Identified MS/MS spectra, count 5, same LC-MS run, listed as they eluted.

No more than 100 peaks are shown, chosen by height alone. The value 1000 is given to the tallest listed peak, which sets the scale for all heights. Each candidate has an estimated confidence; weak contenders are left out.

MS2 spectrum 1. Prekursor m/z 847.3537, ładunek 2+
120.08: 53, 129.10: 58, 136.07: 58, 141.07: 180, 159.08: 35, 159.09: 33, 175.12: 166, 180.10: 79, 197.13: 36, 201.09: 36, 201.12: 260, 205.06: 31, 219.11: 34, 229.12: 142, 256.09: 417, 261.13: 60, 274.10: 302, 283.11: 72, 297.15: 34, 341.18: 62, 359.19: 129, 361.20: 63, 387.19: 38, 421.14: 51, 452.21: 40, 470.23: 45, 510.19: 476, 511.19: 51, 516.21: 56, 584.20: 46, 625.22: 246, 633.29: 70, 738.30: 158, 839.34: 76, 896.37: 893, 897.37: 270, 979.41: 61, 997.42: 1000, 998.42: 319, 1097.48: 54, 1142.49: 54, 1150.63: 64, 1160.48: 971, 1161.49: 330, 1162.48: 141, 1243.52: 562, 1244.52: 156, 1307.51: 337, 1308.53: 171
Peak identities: {"175.12": "y1", "361.20": "y2", "510.19": "y3", "625.22": "y4", "738.30": "y5", "896.37": "y7", "997.42": "y8", "1160.48": "y9", "1307.51": "y10", "159.08": "b2", "274.10": "b3", "387.19": "b4", "979.41": "y8-H2O", "1243.52": "y10-CH4SO", "141.07": "b2-H2O", "256.09": "b3-H2O", "470.23": "b5-CH4SO", "516.21": "b5-H2O", "633.29": "b6-CH4SO", "359.19": "a4", "201.12": "internal DI-CO", "229.12": "internal DI", "261.13": "internal IM(+15.99)", "136.07": "imm. Y", "159.09": "imm. W", "511.19": "y3+i", "897.37": "y7+i", "998.42": "y8+i", "1161.49": "y9+i", "1162.48": "y9+2i", "1244.52": "y10-CH4SO+i"}
ID: GTDIM(+15.99)YTGTLDC(+45.99)WR
Assignment confidence: almost certain, 99%
Not ruled out: none close
Molecular formula: C71H108N18O24S3
Theoretical neutral mass: 1692.6946 Da
Taxon: Homo sapiens
Observed mass: 1692.693 Da
Order not fixed by the main ion series: G1-T2, G8-T9

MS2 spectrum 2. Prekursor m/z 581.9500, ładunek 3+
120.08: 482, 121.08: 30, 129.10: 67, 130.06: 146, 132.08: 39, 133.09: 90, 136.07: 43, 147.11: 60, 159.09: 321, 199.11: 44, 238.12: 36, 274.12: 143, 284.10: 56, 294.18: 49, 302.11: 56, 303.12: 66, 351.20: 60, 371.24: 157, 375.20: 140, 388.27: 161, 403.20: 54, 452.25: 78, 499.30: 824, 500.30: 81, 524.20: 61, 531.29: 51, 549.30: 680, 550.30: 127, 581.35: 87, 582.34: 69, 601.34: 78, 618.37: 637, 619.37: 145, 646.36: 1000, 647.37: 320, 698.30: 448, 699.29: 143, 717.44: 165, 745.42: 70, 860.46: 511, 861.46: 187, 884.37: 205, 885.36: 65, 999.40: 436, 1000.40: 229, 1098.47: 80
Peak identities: {"147.11": "y1", "294.18": "y2", "351.20": "y3", "452.25": "y4", "549.30": "y5", "698.30": "y6", "884.37": "y7", "999.40": "y8", "1098.47": "y9", "371.24": "b3", "499.30": "b4", "646.36": "b5", "745.42": "b6", "860.46": "b7", "129.10": "y1-H2O", "531.29": "y5-H2O", "618.37": "a5", "717.44": "a6", "199.11": "internal PT", "274.12": "internal DW-CO", "302.11": "internal DW", "375.20": "internal QFV", "403.20": "internal PTGF", "120.08": "imm. F", "159.09": "imm. W", "121.08": "imm. F+i", "500.30": "b4+i", "550.30": "y5+i", "619.37": "a5+i", "647.37": "b5+i", "861.46": "b7+i", "1000.40": "y8+i"}
ID: RTIQFVDWC(+45.99)PTGFK
Assignment confidence: almost certain, 99%
Not ruled out: none close
Molecular formula: C80H118N20O20S2
Theoretical neutral mass: 1742.8273 Da
Observed mass: 1742.828 Da
Order not fixed by the main ion series: R1-I3

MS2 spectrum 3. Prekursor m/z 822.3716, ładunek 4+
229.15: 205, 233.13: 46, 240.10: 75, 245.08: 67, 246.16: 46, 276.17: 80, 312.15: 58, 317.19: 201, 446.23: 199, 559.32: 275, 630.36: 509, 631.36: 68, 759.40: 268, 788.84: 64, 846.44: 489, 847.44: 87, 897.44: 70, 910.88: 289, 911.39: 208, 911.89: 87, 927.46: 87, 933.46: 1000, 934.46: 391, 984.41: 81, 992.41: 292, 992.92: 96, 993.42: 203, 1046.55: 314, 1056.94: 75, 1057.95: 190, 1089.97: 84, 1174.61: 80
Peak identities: {"246.16": "y2", "317.19": "y3", "446.23": "y4", "559.32": "y5", "630.36": "y6", "759.40": "y7", "846.44": "y8", "933.46": "y9", "1046.55": "y10", "1174.61": "y11", "788.84": "b14(2+)", "910.88": "b16(2+)", "992.41": "b17(2+)", "1056.94": "b18(2+)", "245.08": "internal DE", "631.36": "y6+i", "847.44": "y8+i", "911.39": "b16(2+)+i", "911.89": "b16(2+)+2i", "934.46": "y9+i"}
ID: AKVDEFPLC(+45.99)GHM(+15.99)VSDEYEQLSSEALEAAR
Assignment confidence: highly likely, 90%
Not ruled out: none close
Molecular formula: C139H216N36O50S3
Theoretical neutral mass: 3285.4628 Da
Taxon: Homo sapiens
Observed mass: 3285.457 Da
Order not fixed by the main ion series: A1-S14, D15-E16, A28-R29

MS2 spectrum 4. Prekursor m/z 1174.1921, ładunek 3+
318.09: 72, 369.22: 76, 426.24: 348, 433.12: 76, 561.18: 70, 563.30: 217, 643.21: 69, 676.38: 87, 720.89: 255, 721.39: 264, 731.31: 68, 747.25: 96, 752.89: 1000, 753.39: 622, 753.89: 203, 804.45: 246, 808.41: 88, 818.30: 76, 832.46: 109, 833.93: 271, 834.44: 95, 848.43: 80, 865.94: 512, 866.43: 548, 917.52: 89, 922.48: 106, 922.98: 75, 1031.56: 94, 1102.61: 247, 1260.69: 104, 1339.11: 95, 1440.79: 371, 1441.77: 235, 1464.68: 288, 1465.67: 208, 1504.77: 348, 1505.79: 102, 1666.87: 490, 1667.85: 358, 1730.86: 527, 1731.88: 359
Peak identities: {"369.22": "y3", "426.24": "y4", "563.30": "y5", "676.38": "y6", "804.45": "y7", "917.52": "y8", "1031.56": "y9", "1102.61": "y10", "1260.69": "y12", "1504.77": "y14", "752.89": "y14(2+)", "1730.86": "y16", "865.94": "y16(2+)", "922.48": "y17(2+)", "720.89": "y14-CH4SO(2+)", "808.41": "y15-H2O(2+)", "1666.87": "y16-CH4SO", "833.93": "y16-CH4SO(2+)", "643.21": "b6-NH3", "318.09": "internal DSD", "433.12": "internal DSDD", "721.39": "y14-CH4SO(2+)+i", "753.39": "y14(2+)+i", "753.89": "y14(2+)+2i", "922.98": "y17(2+)+i"}
ID: VDSDDQWGEYSC(+45.99)VFLPEPM(+15.99)GTANIQLHGPPR
Assignment confidence: highly likely, 90%
Not ruled out: none close
Molecular formula: C153H226N40O50S3
Theoretical neutral mass: 3519.5534 Da
Taxon: Homo sapiens
Observed mass: 3519.554 Da
Order not fixed by the main ion series: V1-F14, P16-E17, P18-M19, G20-T21, P29-R31

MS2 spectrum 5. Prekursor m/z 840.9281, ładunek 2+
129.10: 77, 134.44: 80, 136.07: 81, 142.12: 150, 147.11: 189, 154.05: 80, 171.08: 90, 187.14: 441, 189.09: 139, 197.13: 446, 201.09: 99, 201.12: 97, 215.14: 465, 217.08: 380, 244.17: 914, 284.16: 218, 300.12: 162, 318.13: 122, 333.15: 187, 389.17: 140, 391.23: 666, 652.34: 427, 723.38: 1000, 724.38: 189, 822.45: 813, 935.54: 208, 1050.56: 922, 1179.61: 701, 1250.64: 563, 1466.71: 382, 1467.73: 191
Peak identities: {"147.11": "y1", "244.17": "y2", "391.23": "y3", "652.34": "y5", "723.38": "y6", "822.45": "y7", "935.54": "y8", "1050.56": "y9", "1179.61": "y10", "1250.64": "y11", "1466.71": "y13", "215.14": "b2", "129.10": "y1-H2O", "197.13": "b2-H2O", "284.16": "b3-H2O", "187.14": "a2", "171.08": "internal TS-H2O", "189.09": "internal TS", "201.09": "internal EA", "217.08": "internal SE", "300.12": "internal TSE-H2O", "318.13": "internal TSE", "333.15": "internal ANF", "389.17": "internal TSEA", "724.38": "y6+i", "1467.73": "y13+i"}
ID: ITSEAEDLVANFFPK
Assignment confidence: almost certain, 99%
Not ruled out: none close
Molecular formula: C77H117N17O25
Theoretical neutral mass: 1679.8407 Da
Taxon: Homo sapiens
Observed mass: 1679.842 Da
Order not fixed by the main ion series: I1-T2, S3-E4, N11-F12

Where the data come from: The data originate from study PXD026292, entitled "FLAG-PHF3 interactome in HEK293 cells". Sampled organism(s): Homo sapiens. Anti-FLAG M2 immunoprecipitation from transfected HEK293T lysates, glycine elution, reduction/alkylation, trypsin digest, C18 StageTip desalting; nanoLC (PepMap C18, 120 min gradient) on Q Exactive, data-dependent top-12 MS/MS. The sample: strain: HEK293T; material: cells (anti-FLAG immunoprecipitate); time: 48 h after transfection; extract: glycine eluate, trypsin digest. Enzyme: trypsin. The instrument was Q Exactive, and the fragmentation method was HCD.